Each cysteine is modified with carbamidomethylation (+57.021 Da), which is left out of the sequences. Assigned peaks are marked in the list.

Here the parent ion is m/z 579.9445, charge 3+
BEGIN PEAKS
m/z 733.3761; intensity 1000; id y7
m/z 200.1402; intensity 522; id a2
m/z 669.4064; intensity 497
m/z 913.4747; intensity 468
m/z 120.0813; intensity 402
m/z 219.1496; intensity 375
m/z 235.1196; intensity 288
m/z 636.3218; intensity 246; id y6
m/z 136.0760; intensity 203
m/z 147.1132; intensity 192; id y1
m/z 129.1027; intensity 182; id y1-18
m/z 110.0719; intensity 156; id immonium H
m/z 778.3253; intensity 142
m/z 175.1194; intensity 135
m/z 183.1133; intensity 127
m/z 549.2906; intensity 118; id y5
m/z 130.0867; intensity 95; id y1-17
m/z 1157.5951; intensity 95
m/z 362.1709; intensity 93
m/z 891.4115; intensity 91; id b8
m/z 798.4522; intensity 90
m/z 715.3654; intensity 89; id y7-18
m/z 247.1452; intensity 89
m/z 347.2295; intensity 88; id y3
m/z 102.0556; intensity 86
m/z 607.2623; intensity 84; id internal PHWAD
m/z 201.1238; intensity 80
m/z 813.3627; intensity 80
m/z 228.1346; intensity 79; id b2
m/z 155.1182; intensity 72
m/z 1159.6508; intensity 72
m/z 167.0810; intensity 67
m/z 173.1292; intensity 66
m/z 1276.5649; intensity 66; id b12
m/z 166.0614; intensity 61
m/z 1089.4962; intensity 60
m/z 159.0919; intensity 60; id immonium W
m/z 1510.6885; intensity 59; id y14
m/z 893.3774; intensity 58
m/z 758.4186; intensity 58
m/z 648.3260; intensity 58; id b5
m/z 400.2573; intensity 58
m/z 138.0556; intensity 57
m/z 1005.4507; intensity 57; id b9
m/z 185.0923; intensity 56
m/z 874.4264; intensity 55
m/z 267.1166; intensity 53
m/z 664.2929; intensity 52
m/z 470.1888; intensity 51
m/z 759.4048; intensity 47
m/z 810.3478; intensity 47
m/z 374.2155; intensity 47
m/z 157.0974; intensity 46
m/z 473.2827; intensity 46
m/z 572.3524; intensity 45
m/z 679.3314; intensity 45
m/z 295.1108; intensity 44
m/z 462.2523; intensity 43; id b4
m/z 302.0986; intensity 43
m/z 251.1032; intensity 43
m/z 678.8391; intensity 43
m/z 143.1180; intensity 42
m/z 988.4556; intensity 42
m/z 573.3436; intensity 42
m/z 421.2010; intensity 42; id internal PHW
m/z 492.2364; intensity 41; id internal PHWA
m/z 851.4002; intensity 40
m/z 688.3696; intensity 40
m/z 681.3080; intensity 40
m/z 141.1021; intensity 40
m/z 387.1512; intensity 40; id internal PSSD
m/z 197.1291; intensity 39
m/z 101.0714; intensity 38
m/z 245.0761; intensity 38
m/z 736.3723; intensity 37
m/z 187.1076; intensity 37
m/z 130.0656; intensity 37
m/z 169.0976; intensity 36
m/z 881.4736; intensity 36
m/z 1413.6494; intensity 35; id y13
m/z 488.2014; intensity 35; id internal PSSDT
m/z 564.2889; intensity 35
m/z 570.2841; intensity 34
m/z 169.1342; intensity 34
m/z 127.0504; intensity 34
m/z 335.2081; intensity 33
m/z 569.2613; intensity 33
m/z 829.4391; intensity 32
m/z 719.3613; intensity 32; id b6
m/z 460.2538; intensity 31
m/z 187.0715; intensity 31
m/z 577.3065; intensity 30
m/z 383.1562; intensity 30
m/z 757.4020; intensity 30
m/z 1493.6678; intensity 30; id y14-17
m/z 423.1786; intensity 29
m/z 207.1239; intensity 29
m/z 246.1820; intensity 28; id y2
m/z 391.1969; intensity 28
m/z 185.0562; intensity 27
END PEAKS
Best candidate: NLPHWADGNPSSDTVK
Match confidence: firm, 99%
Modifications: none | Formula: C75H112N22O26 | Calculated monoisotopic mass: 1736.8118 Da | Precursor error: -0.1 ppm | Explained intensity: 38% | Bonds covered: 13 of 15 | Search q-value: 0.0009 | Measured neutral mass: 1736.812 Da | Cleavage: one end was not made by the enzyme

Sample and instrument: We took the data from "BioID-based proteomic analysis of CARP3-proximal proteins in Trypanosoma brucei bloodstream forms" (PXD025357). Origin (species): Trypanosoma brucei. Conditions of this sample: material: cells; time: bloodstream form. Peptides were generated by digestion with trypsin. The instrument in this experiment was Q Exactive. The software merged each recognised isotope cluster into one peak at charge 1.